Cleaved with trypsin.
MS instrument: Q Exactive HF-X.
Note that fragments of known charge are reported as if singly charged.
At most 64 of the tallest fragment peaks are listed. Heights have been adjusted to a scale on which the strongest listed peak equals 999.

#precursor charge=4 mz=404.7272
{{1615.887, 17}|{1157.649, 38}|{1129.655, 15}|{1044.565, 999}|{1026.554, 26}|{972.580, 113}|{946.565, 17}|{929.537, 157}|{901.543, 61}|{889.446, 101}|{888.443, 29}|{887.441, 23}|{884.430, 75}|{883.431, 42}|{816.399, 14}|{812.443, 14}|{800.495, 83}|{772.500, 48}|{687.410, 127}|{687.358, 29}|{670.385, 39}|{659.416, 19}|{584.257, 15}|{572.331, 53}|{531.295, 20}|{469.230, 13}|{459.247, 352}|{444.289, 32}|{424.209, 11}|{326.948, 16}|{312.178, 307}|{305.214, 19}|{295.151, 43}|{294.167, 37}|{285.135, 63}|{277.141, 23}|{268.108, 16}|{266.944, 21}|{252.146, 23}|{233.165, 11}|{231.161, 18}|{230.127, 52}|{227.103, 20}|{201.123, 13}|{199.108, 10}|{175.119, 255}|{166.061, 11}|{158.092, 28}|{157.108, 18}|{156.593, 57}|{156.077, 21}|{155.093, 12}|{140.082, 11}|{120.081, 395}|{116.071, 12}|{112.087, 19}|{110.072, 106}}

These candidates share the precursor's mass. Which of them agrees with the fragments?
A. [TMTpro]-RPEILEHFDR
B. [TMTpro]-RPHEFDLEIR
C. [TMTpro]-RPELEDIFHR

C

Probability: 0.99
Labelled peaks: 110.072 is imm. H, 112.087 is imm. R-NH3, 120.081 is imm. F, 156.593 is y2(2+), 157.108 is y1-H2O, 158.092 is y1-NH3, 175.119 is y1, 199.108 is int. PE-CO, 227.103 is int. PE, 230.127 is y3(2+), 231.161 is b1(2+), 285.135 is int. FH, 294.167 is y2-H2O, 295.151 is y2-NH3, 305.214 is whole tag, 312.178 is y2, 459.247 is y3, 469.230 is int. PELE, 572.331 is y4, 584.257 is int. PELED, 659.416 is a3, 670.385 is b3-NH3, 687.358 is y5, 687.410 is b3, 772.500 is a4, 800.495 is b4, 816.399 is y6, 901.543 is a5, 929.537 is b5, 1026.554 is b6-H2O, 1044.565 is b6, 1129.655 is a7, 1157.649 is b7, 1615.887 is precursor